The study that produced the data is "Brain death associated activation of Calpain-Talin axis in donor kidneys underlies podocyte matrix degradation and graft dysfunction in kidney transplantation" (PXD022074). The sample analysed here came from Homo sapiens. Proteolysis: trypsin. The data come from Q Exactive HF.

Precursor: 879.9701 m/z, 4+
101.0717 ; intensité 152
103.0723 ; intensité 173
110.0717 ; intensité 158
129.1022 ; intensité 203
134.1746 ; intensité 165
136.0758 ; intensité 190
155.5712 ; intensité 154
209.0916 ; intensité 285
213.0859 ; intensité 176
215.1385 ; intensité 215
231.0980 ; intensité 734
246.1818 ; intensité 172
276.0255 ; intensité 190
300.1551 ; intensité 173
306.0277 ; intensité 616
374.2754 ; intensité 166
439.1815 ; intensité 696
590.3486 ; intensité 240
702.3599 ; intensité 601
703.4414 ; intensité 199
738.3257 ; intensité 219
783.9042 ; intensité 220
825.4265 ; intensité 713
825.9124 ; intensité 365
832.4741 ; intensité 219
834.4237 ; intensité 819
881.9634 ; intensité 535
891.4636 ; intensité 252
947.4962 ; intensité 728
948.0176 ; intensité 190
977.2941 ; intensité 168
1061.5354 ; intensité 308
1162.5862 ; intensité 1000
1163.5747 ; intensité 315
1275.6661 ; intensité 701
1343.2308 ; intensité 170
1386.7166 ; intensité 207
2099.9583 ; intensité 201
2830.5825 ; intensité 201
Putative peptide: QPTELDALVFGHLYTILTTQLTNDELSEKVK (90%)
Calculated mass: 3515.8399 Da
Explained intensity: 70%
Cleavages seen: 10 of 30
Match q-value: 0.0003
Protein match: Metaxin-2 (MTX2, O75431)
Location: 207-237
Taxon: Homo sapiens
Neutral mass: 3515.851 Da
Residues the ladder does not order: Q1-T19, S27-E28, V30-K31
Explained peaks:
- 246.1818: y2
- 374.2754: y3
- 590.3486: y5
- 703.4414: y6
- 832.4741: y7
- 947.4962: y8
- 1061.5354: y9
- 1162.5862: y10
- 1275.6661: y11
- 702.3599: y12^2
- 129.1022: y1-18
- 1386.7166: y12-17
- 209.0916: b2-17
- 439.1815: b4-17
- 738.3257: b7-17
- 783.9042: b14-18^2
- 834.4237: b15-18^2
- 891.4636: b16-17^2
- 948.0176: b17-17^2
- 101.0717: a1
- 213.0859: int(TE-18)
- 215.1385: int(TI)
- 231.0980: int(TE)
- 300.1551: int(LDA)
- 110.0717: immonium H
- 136.0758: immonium Y